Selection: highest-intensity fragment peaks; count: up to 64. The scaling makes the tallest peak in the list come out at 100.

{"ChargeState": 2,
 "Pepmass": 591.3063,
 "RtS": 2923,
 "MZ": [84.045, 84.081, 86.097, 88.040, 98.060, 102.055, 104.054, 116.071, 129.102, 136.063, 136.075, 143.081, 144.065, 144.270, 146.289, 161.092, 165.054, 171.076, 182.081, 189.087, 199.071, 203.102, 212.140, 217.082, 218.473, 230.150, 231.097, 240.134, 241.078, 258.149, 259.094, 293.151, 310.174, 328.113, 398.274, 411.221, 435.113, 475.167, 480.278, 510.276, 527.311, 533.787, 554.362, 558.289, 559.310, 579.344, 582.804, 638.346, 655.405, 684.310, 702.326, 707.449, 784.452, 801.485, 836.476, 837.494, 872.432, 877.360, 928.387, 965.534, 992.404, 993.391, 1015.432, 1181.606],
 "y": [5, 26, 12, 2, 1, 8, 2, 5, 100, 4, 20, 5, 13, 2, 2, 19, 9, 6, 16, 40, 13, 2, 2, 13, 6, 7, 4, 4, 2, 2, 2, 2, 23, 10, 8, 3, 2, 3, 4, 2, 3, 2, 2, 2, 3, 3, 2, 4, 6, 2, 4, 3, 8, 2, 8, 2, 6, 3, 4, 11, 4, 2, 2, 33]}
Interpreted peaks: y1 +Y 182.081; y2 +K 310.174; y4 +GL 480.278; y5 +V 579.344; y6 +K 707.449; y7 +E 836.476; y8 +E 965.534; y9 2+ +T 533.787; b2 +DT 217.082; b4 +EE 475.167; b6 +KV 702.326; b8 +GL 872.432; y2-NH3 293.151; b2-H2O 199.071; b3-H2O 328.113; b6-H2O 684.310; a1 88.040; a2 189.087; p-NH3 2+ 582.804; p 1181.606; int KVGL 398.274; imm(E-H2O) 84.045; imm(K-NH3) 84.081; imm(L/I) 86.097; imm(E) 102.055; imm(Y) 136.075
Call: DTEEKVGLKY
Confidence in the match: 99%
Modifications: none
Molecular formula: C52H84N12O19
Bond coverage: 8 of 9
Organism: Homo sapiens
Observed mass: 1180.598 Da
Order not fixed by the main ion series: G7-L8

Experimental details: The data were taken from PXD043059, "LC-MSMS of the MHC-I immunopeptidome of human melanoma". The sample originates from Homo sapiens. The sample: extract: MHC class I immunoprecipitated peptides. Sample preparation did not include digestion with a protease. Acquired on orbitrap.